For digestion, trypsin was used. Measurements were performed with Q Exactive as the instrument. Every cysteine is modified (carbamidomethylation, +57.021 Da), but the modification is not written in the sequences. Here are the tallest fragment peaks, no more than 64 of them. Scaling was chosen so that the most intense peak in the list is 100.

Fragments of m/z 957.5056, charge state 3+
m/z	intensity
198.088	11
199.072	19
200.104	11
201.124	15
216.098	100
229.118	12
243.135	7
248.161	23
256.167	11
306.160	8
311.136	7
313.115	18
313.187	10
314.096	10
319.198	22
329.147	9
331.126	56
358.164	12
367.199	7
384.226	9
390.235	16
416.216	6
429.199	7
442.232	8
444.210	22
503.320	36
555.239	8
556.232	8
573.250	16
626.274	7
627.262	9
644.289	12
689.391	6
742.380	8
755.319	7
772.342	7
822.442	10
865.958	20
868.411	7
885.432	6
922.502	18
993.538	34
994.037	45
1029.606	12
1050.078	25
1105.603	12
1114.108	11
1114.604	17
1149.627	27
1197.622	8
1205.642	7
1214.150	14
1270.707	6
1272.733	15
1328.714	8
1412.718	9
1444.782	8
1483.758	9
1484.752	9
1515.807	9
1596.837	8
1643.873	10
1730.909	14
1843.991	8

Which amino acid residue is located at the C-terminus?
K, that is, lysine.

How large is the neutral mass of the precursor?
With 1.00728 as the proton mass, (m/z − 1.00728) × 3 = 2869.495 Da.

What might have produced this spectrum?
  NTDLEAQLAALSGAAGDKDRLAADLAATK, probability 99%

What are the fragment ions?
- b2, 216.098
- b3, 331.126
- y21++ M+1, 994.037
- y5, 503.320
- y21++, 993.538
- y24++, 1149.627
- y22++, 1050.078
- y2, 248.161
- y3, 319.198
- b4, 444.210
- y18++, 865.958
- b2-NH3, 199.072
- b3-H2O, 313.115
- y19++, 922.502
- y23++ M+1, 1114.604
- y4, 390.235
- b5, 573.250
- y12, 1272.733
- internal-LS, 201.124
- y25++, 1214.150
- y18, 1730.909
- internal-DLE, 358.164
- internal-DL, 229.118
- y10, 1029.606
- b6, 644.289
- y23-NH3++, 1105.603
- internal-AQ, 200.104
- b2-H2O, 198.088
- y23++, 1114.108
- internal-LAA, 256.167
- y17++, 822.442
- y17, 1643.873
- b3-NH3, 314.096
- internal-AQL, 313.187
- internal-AQLA, 384.226
- b6-NH3, 627.262
- internal-EAQ, 329.147
- y15, 1515.807
- b5-H2O, 555.239
- y14, 1444.782
- b5-NH3, 556.232
- y19, 1843.991
- internal-LEAQ, 442.232
- internal-LE, 243.135
- b6-H2O, 626.274
- internal-EAQ-H2O, 311.136
- y25-NH3++, 1205.642
- b7-NH3, 755.319
- internal-DLEA, 429.199
- b8-NH3, 868.411
- b7, 772.342
- b8, 885.432
- a4, 416.216
- y7, 689.391

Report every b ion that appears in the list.
b2, b3, b4, b5, b6, b7 and b8.